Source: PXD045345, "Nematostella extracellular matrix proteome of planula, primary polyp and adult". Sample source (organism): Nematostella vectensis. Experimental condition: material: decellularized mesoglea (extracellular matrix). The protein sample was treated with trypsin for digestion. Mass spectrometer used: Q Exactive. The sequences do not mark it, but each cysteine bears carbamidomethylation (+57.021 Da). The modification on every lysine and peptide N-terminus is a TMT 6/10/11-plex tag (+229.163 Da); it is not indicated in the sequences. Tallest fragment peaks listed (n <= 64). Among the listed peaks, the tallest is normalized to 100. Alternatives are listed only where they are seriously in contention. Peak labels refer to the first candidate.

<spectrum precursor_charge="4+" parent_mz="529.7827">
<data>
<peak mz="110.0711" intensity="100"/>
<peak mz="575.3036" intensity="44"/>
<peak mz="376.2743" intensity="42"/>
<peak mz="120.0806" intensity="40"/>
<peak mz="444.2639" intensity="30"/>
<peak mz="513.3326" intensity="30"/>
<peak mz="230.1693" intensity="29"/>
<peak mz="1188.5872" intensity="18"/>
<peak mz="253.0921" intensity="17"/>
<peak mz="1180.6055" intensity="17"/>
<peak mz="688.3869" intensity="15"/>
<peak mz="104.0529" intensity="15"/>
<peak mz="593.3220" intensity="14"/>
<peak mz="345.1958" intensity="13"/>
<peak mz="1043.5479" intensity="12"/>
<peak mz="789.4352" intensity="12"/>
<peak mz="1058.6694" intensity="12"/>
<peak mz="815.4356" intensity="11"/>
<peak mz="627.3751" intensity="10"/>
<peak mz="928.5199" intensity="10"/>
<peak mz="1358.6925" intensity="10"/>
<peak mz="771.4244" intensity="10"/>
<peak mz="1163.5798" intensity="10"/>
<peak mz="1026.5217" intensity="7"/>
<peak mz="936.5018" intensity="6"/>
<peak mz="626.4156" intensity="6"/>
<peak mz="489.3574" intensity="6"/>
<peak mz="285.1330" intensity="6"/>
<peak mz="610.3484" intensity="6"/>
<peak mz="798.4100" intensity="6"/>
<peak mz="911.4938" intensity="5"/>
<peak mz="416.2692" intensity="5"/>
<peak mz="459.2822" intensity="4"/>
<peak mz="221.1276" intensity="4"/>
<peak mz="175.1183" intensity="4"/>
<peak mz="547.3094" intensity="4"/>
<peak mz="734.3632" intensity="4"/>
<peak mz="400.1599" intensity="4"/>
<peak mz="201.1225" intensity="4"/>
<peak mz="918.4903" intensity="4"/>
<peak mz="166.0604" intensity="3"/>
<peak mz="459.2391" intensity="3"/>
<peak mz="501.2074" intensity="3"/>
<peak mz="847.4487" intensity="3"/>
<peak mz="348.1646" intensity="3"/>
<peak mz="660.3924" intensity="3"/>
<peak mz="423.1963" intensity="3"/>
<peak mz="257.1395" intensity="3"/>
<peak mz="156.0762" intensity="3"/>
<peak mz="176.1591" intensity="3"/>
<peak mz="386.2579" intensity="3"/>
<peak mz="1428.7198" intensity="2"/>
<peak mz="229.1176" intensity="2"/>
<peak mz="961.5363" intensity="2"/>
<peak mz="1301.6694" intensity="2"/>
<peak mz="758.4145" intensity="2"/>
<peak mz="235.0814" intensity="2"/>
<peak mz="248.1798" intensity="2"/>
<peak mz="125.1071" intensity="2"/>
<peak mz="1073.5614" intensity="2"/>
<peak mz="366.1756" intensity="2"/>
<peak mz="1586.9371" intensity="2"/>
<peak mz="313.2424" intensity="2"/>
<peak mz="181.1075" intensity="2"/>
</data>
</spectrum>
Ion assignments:
| m/z | ion |
|---|---|
| 104.05 | M immonium |
| 110.07 | H immonium |
| 120.08 | F immonium |
| 201.12 | int(DL-CO) |
| 229.12 | int(DL) |
| 230.17 | intact tag |
| 253.09 | int(HD) |
| 257.14 | int(FH-CO) |
| 285.13 | int(FH) |
| 345.20 | b1 |
| 366.18 | int(HDL) |
| 376.27 | y1 |
| 400.16 | int(FHD) |
| 416.27 | a2 |
| 423.20 | int(HDLG) |
| 444.26 | b2 |
| 501.21 | int(TFHD) |
| 513.33 | y2 |
| 547.31 | a3 |
| 575.30 | b3 |
| 610.35 | y3-NH3 |
| 627.38 | y3 |
| 660.39 | a4 |
| 688.39 | b4 |
| 758.41 | y4 |
| 771.42 | b5-H2O |
| 789.44 | b5 |
| 798.41 | y5-NH3 |
| 815.44 | y5 |
| 911.49 | y6-NH3 |
| 918.49 | b6-H2O |
| 928.52 | y6 |
| 936.50 | b6 |
| 1026.52 | y7-NH3 |
| 1043.55 | y7 |
| 1073.56 | b7 |
| 1163.58 | y8-NH3 |
| 1180.61 | y8 |
| 1188.59 | b8 |
| 1301.67 | b9 |
| 1358.69 | b10 |
| 1428.72 | y10 |
Best hit: DVMITFHDLGMNHK
Assignment confidence: 0.99
Modifications: only the fixed ones
Formula: C88[13C]8H152N22[15N]2O25S2
Intensity explained: 86%
Backbone bonds with an ion: 13 of 13
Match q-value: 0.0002